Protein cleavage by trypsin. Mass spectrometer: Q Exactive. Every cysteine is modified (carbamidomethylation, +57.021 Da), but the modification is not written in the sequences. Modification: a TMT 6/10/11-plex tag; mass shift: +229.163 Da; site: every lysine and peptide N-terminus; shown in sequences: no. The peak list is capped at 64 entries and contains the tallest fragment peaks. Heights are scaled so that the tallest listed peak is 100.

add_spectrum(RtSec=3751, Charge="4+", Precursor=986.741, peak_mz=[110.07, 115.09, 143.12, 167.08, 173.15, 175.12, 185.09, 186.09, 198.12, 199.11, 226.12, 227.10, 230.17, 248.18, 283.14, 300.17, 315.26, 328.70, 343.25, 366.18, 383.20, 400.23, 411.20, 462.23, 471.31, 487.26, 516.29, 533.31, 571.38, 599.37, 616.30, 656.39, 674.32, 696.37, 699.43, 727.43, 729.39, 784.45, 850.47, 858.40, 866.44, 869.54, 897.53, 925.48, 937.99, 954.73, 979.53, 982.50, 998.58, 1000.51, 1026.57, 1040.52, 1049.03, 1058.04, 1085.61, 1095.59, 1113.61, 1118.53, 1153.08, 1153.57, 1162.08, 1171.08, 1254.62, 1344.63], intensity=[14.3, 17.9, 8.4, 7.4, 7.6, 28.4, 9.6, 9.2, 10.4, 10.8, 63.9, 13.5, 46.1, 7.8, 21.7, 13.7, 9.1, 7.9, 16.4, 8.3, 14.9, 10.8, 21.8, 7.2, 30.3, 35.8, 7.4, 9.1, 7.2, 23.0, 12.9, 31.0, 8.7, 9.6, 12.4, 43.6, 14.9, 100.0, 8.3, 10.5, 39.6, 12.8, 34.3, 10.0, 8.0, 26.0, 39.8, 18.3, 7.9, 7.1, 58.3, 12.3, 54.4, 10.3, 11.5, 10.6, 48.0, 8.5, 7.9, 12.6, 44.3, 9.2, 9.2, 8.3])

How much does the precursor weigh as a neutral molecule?
Result 3942.935 Da; calc: (m/z − 1.00728) × 4.

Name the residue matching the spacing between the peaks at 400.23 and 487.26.
Subtraction gives 87.03, which matches the residue mass of serine (S) (87.03).

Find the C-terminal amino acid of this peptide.
Arginine (R)

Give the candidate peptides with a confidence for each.
LQQGAGLESPQGQPEPGAAS(ph)PQRQQDLHLESPQR
Certainty: 99%

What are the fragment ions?
110.07 (immonium H) | 167.08 (SP-H2O internal) | 175.12 (y1) | 185.09 (SP internal) | 186.09 (QG internal) | 198.12 (PQ-CO internal) | 199.11 (PE-CO internal) | 226.12 (PQ internal) | 227.10 (PE internal) | 230.17 (cleaved tag) | 283.14 (PQG internal) | 315.26 (a1) | 343.25 (b1) | 366.18 (DLH internal) | 383.20 (y3-NH3) | 400.23 (y3) | 411.20 (PQGQ internal) | 471.31 (b2) | 487.26 (y4) | 571.38 (a3) | 599.37 (b3) | 616.30 (y5) | 656.39 (b4) | 699.43 (a5) | 727.43 (b5) | 729.39 (y6) | 784.45 (b6) | 866.44 (y7) | 869.54 (a7) | 897.53 (b7) | 979.53 (y8) | 998.58 (a8) | 1000.51 (y18-H3PO4^2) | 1026.57 (b8) | 1049.03 (y19-H3PO4^2) | 1085.61 (a9) | 1095.59 (b9-H2O) | 1113.61 (b9) | 1162.08 (y21-H3PO4^2) | 1254.62 (y23-H3PO4^2)